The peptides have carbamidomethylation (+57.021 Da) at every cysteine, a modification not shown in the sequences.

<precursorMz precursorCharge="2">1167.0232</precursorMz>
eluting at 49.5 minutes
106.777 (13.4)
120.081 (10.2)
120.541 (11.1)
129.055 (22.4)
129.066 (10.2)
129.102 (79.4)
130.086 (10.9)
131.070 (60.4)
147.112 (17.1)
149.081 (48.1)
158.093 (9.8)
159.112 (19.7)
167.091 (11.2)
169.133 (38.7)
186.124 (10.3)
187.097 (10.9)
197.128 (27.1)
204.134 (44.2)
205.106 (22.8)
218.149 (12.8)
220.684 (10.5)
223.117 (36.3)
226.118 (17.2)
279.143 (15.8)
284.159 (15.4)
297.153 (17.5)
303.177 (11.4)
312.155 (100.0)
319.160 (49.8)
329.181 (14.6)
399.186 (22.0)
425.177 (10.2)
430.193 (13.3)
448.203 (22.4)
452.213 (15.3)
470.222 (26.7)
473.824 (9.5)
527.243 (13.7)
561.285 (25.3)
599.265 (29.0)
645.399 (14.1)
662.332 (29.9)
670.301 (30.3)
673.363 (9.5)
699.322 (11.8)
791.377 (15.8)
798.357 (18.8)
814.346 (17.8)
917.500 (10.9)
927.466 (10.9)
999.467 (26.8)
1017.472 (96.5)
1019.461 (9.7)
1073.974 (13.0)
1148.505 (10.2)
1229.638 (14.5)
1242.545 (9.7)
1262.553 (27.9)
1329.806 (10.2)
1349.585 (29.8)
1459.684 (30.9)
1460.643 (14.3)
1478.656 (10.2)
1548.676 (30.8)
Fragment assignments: 129.10 = y1-H2O, 130.09 = y1-NH3, 147.11 = y1, 159.11 = a2, 186.12 = y2-H2O, 204.13 = y2, 284.16 = b3, 312.16 = int(PVD), 319.16 = y3, 399.19 = int(PVDS), 430.19 = y4-H2O, 448.20 = y4, 470.22 = int(PVDSA), 561.29 = y5, 599.27 = int(PVDSAE), 662.33 = y6, 699.32 = int(PEETLE), 791.38 = y7, 999.47 = y9-H2O, 1017.47 = y9, 1073.97 = y21 2+, 1148.51 = y10, 1262.55 = y12, 1349.59 = y13, 1548.68 = y15
Best candidate: SVPVDSAEAQSGGMPEETLEN[Deamidated]GK - near certain
Mods: deamidation on N21
Elemental formula: C95H153N25O41S
Precursor error: -2.5 ppm
Measured neutral mass: 2332.032 Da
Residues the ladder does not order: S1-V2, V4-E8, A9-Q10, P15-E16

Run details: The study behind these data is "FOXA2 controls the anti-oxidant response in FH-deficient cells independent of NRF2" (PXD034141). Sample source (organism): Mus musculus. Sample conditions: strain: Fh1-/- clone 1 cell line; material: cells; genotype: Fh1 knockout; time: 48 hours culture; extract: RIME immunoprecipitation, on-bead tryptic digest. For digestion, trypsin was used. Acquired on Q Exactive HF with HCD.